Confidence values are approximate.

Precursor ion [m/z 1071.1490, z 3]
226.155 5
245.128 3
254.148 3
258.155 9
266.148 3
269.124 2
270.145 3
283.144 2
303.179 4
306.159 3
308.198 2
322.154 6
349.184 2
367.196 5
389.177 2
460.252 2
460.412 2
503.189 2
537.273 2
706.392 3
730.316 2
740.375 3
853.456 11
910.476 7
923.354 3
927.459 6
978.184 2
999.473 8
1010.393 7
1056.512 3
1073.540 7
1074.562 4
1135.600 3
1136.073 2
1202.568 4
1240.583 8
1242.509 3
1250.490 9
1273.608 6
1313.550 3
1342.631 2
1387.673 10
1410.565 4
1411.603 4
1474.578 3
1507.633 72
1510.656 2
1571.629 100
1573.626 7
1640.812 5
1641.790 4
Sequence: FPPLGGGGGIGYEANPGVPPATM(ox)SGSMMGSDMR (prob. 30%); alternatively FPPLGGGGGIGYEANPGVPPATMSGSMM(ox)GSDMR (prob. 20%); alternatively FPPLGGGGGIGYEANPGVPPATMSGSM(ox)MGSDMR (prob. 20%); alternatively FPPLGGGGGIGYEANPGVPPATMSGSMMGSDM(ox)R (prob. 15%)
These differ only in where the modification sits.
Source protein: Splicing factor proline and glutamine rich (Sfpq, A0ABZ3NND6); Protein positions: 644-676; Organism: Rattus norvegicus
Peak identities (first sequence): 245.128 [b(2)+], 254.148 [int PGV], 266.148 [int PPA], 269.124 [int NPG], 270.145 [int PAT], 306.159 [y(2)+], 308.198 [int PPL], 367.196 [int PPAT], 740.375 [b(9)+], 853.456 [b(10)+], 910.476 [b(11)+], 1073.540 [b(12)+], 1273.608 [b(14)+], 1313.550 [y(27)-NH3++], 1387.673 [b(15)+], 1474.578 [y(14)+], 1507.633 [y(15)-CH4SO+], 1571.629 [y(15)+], 1640.812 [b(18)+]

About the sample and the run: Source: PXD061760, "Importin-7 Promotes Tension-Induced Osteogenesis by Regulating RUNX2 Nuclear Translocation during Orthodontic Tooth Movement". organism=Rattus norvegicus. Experimental condition: material: bone marrow mesenchymal stem cells (lysate); pull-down: anti-IPO7 antibody; extract: immunoprecipitate. Protein digestion was performed with trypsin. Mass spectrometer used: Q Exactive. Where isotope peaks gave a fragment's charge, it was converted to its singly charged m/z.